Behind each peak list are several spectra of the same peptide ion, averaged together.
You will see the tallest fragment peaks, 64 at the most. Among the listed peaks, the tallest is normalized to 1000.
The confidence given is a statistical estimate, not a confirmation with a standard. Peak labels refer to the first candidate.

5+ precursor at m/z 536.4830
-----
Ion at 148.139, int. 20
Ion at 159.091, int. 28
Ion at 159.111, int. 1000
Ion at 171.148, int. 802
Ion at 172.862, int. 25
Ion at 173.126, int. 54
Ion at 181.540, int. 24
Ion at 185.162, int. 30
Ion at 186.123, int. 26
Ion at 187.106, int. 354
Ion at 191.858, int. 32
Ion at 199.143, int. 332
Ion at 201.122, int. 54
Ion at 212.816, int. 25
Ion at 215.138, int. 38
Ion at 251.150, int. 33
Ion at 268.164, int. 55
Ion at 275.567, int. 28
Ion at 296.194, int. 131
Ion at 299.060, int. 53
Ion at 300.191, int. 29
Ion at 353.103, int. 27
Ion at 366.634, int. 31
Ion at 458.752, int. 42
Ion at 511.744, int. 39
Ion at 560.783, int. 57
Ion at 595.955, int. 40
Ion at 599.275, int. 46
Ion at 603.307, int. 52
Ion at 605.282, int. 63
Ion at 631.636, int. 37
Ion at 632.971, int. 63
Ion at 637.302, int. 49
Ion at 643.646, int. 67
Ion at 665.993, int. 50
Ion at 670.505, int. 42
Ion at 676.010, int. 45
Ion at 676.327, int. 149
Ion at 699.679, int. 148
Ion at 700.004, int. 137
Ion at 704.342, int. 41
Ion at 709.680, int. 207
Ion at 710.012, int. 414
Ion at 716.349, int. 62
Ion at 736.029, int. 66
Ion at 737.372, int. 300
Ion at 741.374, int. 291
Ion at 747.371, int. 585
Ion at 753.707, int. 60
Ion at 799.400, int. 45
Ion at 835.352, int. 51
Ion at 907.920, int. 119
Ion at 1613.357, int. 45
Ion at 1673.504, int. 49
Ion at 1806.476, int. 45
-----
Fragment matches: 199.143 b2+; 268.164 b3-H2O+; 171.148 a2+; 159.091 W immonium
Putative peptide: VVSVLTVLHQDWLNGKEYKC(cam)K(hex)
Conf.: tentative
Other possibilities: VVSVLTVLHQDWLNGKEYK(hex)C(cam)K, doubtful; VVSVLTVLHQDWLNGK(hex)EYKC(cam)K, doubtful
The site of the modification is ambiguous.

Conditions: The technique used to fragment the peptides was HCD.